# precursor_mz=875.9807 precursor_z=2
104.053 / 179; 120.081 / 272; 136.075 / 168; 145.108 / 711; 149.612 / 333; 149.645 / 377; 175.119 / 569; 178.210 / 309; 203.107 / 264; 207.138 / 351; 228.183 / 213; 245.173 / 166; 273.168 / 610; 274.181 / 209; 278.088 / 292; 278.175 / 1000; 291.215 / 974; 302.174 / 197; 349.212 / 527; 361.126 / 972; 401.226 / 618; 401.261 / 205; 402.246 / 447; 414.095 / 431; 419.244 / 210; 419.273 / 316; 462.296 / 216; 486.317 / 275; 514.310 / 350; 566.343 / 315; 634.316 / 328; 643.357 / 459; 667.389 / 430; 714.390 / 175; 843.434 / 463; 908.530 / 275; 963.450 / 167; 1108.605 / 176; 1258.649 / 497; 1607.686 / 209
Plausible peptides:
1. [+144.1021]-QQLEAELQTFQK[+144.1021] [very high, 99%]
PTMs: an iTRAQ 4-plex tag on the N-terminus and an iTRAQ 4-plex tag on K12 | Calculated monoisotopic mass: 1749.9505 Da | Mass error: -2.1 ppm | Intensity explained: 47% | Backbone bonds with an ion: 10 of 11 | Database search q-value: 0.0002 | Protein's organism: Mus musculus | Observed mass: 1749.947 Da | Residues whose order the peaks leave open: L7-Q8
What each peak is: 291.215 (y1) | 419.273 (y2) | 566.343 (y3) | 667.389 (y4) | 908.530 (y6) | 1108.605 (y8) | 273.168 (b1) | 401.226 (b2) | 514.310 (b3) | 643.357 (b4) | 714.390 (b5) | 843.434 (b6) | 401.261 (y2-18) | 402.246 (y2-17) | 245.173 (a1) | 486.317 (a3) | 120.081 (F immonium) | 145.108 (cleaved tag)

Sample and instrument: The sample originates from Mus musculus. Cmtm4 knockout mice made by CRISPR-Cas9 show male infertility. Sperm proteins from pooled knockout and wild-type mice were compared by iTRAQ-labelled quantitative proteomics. Experimental condition: material: sperm; itraq mix: Cmtm4 knockout and wild type. Protein cleavage by trypsin. Data acquired on Q Exactive.